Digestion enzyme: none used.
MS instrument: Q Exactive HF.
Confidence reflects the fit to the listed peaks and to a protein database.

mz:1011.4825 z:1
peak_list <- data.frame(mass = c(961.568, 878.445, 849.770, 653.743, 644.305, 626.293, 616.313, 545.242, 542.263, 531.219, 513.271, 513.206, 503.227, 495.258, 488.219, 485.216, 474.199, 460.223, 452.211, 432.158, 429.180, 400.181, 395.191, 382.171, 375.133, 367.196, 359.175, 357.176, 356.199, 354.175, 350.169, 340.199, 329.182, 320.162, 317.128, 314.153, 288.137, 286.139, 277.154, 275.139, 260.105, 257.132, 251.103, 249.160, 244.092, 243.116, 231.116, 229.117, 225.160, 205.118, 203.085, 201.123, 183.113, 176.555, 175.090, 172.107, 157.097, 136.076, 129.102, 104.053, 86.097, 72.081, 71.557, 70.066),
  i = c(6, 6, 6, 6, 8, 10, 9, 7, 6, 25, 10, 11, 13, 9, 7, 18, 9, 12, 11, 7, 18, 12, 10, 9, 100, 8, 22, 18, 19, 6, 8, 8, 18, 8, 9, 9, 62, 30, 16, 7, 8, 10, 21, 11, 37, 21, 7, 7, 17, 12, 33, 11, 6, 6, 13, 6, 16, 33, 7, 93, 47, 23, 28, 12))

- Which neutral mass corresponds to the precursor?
  Applying (m/z − 1.00728) × 1 yields 1010.475 Da.

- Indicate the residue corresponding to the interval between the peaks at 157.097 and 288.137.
  Delta = 131.040; match: methionine (M) (residue mass 131.040).

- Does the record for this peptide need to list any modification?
  No modifications to list.

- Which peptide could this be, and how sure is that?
  * GVMAGDIYSV (near certain)

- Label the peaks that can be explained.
  72.08 V immonium
86.10 L/I immonium
104.05 M immonium
129.10 a2
136.08 Y immonium
157.10 b2
205.12 y2
244.09 internal-AGD
260.11 internal-MAG
286.14 internal-GDI
288.14 b3
350.17 y3-18
357.18 internal-AGDI
359.18 b4
375.13 internal-MAGD
503.23 a6
531.22 b6
616.31 a7
626.29 b7-18
644.31 b7

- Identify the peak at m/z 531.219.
  m/z 531.219 is identified as b6, representing the first 6 residues (GVMAGD), charge 1+.

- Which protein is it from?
  Perilipin-2 (PLIN2, Q99541), residues 347 to 356.

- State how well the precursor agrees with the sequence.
  The calculated value is m/z 1011.4816, and the resulting error is +0.9 ppm.

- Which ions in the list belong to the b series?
  b2, b3, b4, b6 and b7.